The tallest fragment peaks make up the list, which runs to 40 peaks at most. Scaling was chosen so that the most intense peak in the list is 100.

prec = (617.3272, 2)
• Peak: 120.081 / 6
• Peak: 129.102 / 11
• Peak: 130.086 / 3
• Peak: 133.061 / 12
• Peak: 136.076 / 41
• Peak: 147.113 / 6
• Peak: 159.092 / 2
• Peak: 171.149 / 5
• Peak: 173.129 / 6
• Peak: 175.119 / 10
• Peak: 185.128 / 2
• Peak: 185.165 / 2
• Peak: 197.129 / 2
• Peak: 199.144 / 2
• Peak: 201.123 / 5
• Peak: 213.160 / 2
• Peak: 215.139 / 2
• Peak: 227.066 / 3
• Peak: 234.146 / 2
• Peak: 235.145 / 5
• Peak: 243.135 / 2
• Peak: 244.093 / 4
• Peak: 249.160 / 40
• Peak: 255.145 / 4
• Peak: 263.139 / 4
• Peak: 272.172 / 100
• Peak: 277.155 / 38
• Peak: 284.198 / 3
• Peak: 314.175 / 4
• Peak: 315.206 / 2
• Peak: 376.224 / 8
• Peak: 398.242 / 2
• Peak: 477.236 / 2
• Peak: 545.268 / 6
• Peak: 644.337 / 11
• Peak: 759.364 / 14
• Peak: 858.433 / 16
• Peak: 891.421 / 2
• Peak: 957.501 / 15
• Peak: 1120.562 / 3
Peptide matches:
1. IYVVDVGTDPR 99%
Modified residues: none; Error: -0.2 ppm; Precursor neutral mass: 1232.640 Da
Peak labels:
imm. Y	136.076
internal VV-CO	171.149
y1	175.119
internal VV	199.144
internal YV-CO	235.145
a2	249.160
y2-NH3	255.145
internal YV	263.139
y2	272.172
b2	277.155
b3	376.224
internal YVVD	477.236
y5	545.268
y6	644.337
y7	759.364
y8	858.433
y9	957.501
y10	1120.562

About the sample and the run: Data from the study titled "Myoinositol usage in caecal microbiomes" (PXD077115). Species of origin: Gallus gallus. Experimental condition: material: enrichment culture cell pellet from caecal digesta; treatment: 13C-labelled myo-inositol, 1 mM; dose: 1 mM; time: 8 hour incubation; medium: anaerobic minimal medium, 39 °C. Cleaved with trypsin. MS2 spectra: HCD, acquired on Q Exactive HF.